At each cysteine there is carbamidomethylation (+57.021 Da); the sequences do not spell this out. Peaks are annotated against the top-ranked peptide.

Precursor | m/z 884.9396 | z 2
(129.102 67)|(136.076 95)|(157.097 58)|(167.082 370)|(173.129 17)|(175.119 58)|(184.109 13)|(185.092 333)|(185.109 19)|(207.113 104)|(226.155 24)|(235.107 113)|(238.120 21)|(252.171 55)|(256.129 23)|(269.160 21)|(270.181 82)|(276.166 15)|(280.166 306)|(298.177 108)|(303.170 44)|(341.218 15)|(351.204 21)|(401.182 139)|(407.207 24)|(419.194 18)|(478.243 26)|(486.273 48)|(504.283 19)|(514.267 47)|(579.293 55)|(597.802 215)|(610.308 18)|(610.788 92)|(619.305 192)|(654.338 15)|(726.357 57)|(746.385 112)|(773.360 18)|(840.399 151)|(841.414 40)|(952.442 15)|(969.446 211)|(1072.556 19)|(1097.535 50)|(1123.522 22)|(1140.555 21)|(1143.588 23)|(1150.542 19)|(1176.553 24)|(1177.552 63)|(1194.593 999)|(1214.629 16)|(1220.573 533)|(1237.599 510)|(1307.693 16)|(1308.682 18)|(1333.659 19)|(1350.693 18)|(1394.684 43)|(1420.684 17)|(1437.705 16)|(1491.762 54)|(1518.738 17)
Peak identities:
175.119	y1+
276.166	y2+
407.207	y3+
478.243	y4+
579.293	y5+
726.357	y6+
840.399	y7+
969.446	y8+
1140.555	y9+
1237.599	y10+
619.305	y10++
1350.693	y11+
1437.705	y12+
235.107	b2+
419.194	b4+
1123.522	y9-NH3+
1220.573	y10-NH3+
610.308	y10-H2O++
610.788	y10-NH3++
1333.659	y11-NH3+
1420.684	y12-NH3+
401.182	b4-H2O+
514.267	b5-H2O+
207.113	a2+
157.097	internal PS-CO
167.082	internal PS-H2O
185.092	internal PS
238.120	internal APS-H2O
256.129	internal APS
269.160	internal PK(carb)
280.166	internal PSI-H2O
298.177	internal PSI
136.076	immonium Y
Top candidate: YAPSIPK(carb)ENFTAMTR, probability 0.90
PTMs: carbamylation on K7 | Monoisotopic mass: 1767.8614 Da | Precursor mass error: +1.8 ppm | Explained intensity: 63% | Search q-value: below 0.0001 | Order not shown by the fragments: Y1-A2

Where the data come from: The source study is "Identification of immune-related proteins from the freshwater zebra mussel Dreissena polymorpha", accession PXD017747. Sample species: Dreissena polymorpha. Protease used: trypsin. Measurements were performed with Q Exactive HF as the instrument.